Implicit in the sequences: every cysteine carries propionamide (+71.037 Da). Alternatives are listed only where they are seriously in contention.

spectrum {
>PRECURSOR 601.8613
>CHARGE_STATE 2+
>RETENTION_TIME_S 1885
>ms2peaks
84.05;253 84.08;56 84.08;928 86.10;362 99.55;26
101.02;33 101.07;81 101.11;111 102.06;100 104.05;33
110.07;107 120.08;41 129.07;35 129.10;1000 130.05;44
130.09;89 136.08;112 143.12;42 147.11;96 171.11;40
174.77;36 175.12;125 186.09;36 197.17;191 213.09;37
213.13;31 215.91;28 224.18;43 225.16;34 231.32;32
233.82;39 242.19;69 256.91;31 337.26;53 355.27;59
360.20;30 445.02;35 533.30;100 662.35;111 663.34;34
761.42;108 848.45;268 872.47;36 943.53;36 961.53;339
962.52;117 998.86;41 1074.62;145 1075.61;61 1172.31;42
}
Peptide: KLLSSLGIDTR (secure)
Mods: none | Formula: C52H95N15O17 | Mass error: +4.2 ppm | Share of listed intensity explained: 45% | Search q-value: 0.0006 | Source protein: Aftiphilin (AFTPH, Q6ULP2) | Observed mass: 1201.708 Da | Residues the ladder does not order: S5-T10
Ions assigned: 175.12 (y1 +R), 761.42 (y7), 848.45 (y8 +S), 961.53 (y9 +L), 1074.62 (y10 +L), 242.19 (b2 +KL), 355.27 (b3 +L), 943.53 (y9-H2O), 224.18 (b2-H2O), 225.16 (b2-NH3), 337.26 (b3-H2O), 101.11 (a1), 84.08 (immonium K-NH3), 86.10 (immonium L/I)

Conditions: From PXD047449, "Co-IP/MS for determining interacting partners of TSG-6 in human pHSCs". Sample source (organism): Homo sapiens. Sample conditions: material: primary hepatic stellate cells; treatment: recombinant His-tagged TSG-6; time: 2 h; extract: anti-His tag co-immunoprecipitation. Digestion enzyme: trypsin. Fragment spectra were generated by HCD and measured on Orbitrap Fusion.